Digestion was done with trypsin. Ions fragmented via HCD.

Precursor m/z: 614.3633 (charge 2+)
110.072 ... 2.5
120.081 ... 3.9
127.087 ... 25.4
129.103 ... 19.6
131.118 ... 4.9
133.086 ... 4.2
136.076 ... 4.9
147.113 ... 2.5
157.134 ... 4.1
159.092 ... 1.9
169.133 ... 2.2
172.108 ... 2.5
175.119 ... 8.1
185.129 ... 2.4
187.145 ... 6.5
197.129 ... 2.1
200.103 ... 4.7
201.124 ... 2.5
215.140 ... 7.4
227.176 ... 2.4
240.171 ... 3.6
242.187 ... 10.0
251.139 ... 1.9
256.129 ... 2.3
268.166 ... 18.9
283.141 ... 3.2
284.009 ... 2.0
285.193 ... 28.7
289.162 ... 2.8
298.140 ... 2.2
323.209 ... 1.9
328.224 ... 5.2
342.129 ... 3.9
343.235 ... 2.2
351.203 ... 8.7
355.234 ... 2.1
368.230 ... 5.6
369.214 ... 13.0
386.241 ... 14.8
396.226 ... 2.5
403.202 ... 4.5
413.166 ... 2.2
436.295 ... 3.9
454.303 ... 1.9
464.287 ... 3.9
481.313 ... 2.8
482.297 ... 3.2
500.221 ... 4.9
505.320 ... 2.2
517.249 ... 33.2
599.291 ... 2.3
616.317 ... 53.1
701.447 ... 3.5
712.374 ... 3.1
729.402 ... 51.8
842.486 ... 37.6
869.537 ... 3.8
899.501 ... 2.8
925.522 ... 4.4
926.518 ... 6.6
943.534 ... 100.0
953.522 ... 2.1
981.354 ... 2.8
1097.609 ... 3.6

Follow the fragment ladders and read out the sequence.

The neutral mass is 1226.712 Da for the 2+ precursor at m/z 614.3633.

y series, read from the C-terminus, beginning at water plus a proton (19.018):
y1 175.119: +156.101 = R
y2 289.162: +114.043 = N
y3 403.202: +114.040 = N
y4 517.249: +114.047 = N
y5 616.317: +99.068 = V
y6 729.402: +113.085 = L/I
y7 842.486: +113.084 = L/I
y8 943.534: +101.048 = T
From the last y ion to the intact peptide (MH+): 284.19 = a mass that would fit K + R

From a start of one proton (1.007), the b ions read from the N-terminal end:
b2 285.193: +284.186 = a mass that would fit K + R
b3 386.241: +101.048 = T

Putting the steps together: {284.186}TLLVNNNR. This is not a full sequence. L stands for leucine or isoleucine, which have the same mass.

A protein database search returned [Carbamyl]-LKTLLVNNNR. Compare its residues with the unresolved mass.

[Carbamyl]-LK accounts for the 284.186 gap (calc. 284.185).
The whole peptide comes to 1226.710 Da, against 1226.712 measured.

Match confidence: 0.90
Next best: LK[Carbamyl]TLLVNNNR, probability 0.05
Assignments (top candidate): 943.534 [y8], 616.317 [y5], 729.402 [y6], 842.486 [y7], 517.249 [y4], 285.193 [b2], 129.103 [a1], 268.166 [b2-NH3], 386.241 [b3], 369.214 [b3-NH3], 175.119 [y1], 215.140 [int(TL)], 187.145 [int(TL-CO)], 368.230 [b3-H2O], 328.224 [int(TLL)], 500.221 [y4-NH3], 403.202 [y3], 925.522 [y8-H2O], 482.297 [b4-NH3], 712.374 [y6-NH3], 289.162 [y2], 481.313 [b4-H2O], 227.176 [int(LL)], 599.291 [y5-NH3], 343.235 [int(KTL)], 197.129 [int(TL-H2O)]